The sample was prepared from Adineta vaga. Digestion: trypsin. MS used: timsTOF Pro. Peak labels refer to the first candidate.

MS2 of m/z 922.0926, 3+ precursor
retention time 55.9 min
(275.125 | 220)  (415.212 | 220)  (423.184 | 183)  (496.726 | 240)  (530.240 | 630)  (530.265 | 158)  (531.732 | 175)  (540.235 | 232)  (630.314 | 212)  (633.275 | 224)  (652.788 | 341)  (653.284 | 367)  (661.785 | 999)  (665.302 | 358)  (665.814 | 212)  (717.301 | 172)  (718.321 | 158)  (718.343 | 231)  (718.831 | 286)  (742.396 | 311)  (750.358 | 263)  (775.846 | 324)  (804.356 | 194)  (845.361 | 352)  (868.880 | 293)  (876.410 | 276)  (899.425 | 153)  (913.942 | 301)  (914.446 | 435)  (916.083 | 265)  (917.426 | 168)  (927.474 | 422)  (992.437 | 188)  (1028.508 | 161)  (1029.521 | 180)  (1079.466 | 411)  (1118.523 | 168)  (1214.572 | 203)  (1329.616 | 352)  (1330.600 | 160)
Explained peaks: nothing assigned
Sequence: unidentified
Precursor neutral mass: 2763.256 Da